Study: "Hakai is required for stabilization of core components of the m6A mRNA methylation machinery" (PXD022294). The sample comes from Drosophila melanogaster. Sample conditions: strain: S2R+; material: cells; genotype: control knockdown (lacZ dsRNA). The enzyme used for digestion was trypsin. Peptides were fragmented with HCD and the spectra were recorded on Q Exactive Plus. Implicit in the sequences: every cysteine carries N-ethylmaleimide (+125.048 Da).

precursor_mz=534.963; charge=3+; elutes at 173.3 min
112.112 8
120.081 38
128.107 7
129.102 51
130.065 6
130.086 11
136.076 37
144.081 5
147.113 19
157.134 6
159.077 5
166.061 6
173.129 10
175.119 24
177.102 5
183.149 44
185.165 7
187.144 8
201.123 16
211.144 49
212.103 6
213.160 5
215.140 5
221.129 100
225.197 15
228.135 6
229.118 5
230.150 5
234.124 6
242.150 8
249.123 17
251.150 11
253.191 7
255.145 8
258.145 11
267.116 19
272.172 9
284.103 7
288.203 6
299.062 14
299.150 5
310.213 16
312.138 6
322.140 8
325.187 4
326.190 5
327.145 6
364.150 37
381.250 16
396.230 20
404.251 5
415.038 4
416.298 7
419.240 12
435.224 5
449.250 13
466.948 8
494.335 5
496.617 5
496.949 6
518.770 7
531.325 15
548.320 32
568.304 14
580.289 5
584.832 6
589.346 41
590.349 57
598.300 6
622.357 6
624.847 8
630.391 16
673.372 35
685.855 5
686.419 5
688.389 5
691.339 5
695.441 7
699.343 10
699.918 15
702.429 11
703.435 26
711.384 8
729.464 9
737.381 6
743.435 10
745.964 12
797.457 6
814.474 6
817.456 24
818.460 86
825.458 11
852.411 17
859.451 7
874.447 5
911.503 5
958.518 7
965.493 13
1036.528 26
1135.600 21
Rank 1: SGIPLVAIDDAFKEK
Est. probability: 0.99
Modifications: none
Matched intensity: 21%
From protein: Nuclear RNA export factor 1 (sbr, Q9U1H9)
Residues: 188-202
Peaks accounted for: y1-H2O 129.102, Imm-F 120.081, y12²⁺ 673.372, y9 1036.528, y10 1135.600, y1 147.113, y7 852.411, y10²⁺ 568.304, y8 965.493, y12³⁺ 449.250, b3 258.145, y1-NH3 130.086, y11²⁺ 624.847, y9²⁺ 518.770, y6 737.381, y5 622.357, a3 230.150, y3 404.251